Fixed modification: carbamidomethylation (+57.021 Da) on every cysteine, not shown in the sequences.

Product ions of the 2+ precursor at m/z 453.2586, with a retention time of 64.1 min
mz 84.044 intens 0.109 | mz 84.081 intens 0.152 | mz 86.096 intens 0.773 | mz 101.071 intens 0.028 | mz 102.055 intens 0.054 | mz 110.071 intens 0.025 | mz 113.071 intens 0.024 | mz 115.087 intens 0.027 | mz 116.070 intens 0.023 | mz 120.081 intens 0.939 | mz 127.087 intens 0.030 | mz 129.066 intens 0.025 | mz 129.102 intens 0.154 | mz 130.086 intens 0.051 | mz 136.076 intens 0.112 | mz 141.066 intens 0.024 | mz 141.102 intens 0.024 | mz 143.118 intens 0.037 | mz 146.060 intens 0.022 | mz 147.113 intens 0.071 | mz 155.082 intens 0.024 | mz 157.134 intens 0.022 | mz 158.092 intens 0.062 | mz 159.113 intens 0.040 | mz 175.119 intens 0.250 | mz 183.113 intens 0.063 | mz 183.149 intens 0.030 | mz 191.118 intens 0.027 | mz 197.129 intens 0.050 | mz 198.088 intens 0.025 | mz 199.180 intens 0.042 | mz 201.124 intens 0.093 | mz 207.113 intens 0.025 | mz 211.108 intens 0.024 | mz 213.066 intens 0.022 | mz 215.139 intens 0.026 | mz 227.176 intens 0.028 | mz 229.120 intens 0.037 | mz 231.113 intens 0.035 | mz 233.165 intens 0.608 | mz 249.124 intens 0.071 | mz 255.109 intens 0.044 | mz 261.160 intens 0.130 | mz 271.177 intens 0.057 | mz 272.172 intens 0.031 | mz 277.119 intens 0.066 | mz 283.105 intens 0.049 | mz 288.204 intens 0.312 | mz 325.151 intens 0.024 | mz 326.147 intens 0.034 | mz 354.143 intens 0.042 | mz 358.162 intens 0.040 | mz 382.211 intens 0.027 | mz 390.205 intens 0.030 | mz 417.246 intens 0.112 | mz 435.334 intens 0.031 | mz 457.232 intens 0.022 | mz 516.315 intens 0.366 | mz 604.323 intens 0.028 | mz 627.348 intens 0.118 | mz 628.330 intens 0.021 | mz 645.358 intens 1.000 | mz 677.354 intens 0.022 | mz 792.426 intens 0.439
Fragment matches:
imm(E-18): 84.04
imm(L/I): 86.10
imm(E): 102.06
imm(F): 120.08
y1-17: 158.09
y1: 175.12
EV-28 internal: 201.12
EV-18 internal: 211.11
EV internal: 229.12
a2: 233.17
FE-28 internal: 249.12
b2: 261.16
y2-17: 271.18
FE internal: 277.12
y2: 288.20
EVE internal: 358.16
b3: 390.21
y3: 417.25
y4: 516.32
y5-18: 627.35
y5-17: 628.33
y5: 645.36
y6: 792.43
Possible sequences:
* LFEVEIR [very high]
Molecular formula: C42H68N10O12
Precursor mass error: +0.9 ppm
Matched intensity: 78%
Bonds covered: 6 of 6
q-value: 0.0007
Precursor neutral mass: 904.503 Da
Order not fixed by the main ion series: none

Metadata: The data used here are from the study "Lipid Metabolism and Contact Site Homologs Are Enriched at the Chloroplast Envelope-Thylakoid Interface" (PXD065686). In terms of species, the sample is from Lathyrus oleraceus. Digestion was done with trypsin. Analysis was carried out on Orbitrap Eclipse.